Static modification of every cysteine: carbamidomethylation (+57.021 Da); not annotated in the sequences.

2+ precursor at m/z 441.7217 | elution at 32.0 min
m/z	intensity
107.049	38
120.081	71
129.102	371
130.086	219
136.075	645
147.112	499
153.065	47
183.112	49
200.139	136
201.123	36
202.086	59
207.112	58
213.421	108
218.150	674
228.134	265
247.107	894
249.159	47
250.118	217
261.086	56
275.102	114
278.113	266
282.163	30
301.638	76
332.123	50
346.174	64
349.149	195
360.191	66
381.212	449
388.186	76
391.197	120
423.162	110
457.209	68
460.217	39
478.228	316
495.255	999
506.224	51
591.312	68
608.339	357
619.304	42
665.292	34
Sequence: (-17.03)-QYINYAK
Posterior probability: 99%
Formula: C42H59N9O12 | Precursor mass error: +0.6 ppm | Matched intensity: 87% | Backbone bonds with an ion: 5 of 6 | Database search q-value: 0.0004 | Organism: Xenopus laevis | Neutral mass: 881.429 Da
Fragment ions:
147.112,y1
218.150,y2
381.212,y3
495.255,y4
608.339,y5
275.102,b2
388.186,b3
665.292,b5
129.102,y1-H2O
130.086,y1-NH3
200.139,y2-H2O
201.123,y2-NH3
478.228,y4-NH3
591.312,y5-NH3
247.107,a2
360.191,a3
228.134,IN internal
250.118,NY-CO internal
278.113,NY internal
349.149,NYA internal
391.197,YIN internal
136.075,imm. Y

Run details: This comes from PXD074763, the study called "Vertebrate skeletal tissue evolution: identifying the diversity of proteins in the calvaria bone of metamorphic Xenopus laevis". The sample analysed here came from Xenopus laevis. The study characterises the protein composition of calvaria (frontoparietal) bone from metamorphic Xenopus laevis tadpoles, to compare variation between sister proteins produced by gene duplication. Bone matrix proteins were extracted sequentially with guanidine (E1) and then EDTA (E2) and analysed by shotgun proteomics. Experimental condition: material: calvaria bone (frontoparietal); time: stage NF60 (metamorphic tadpole). Peptides were produced with trypsin as the protease. The mass spectrometer used was Q Exactive HF-X, with HCD as the fragmentation method.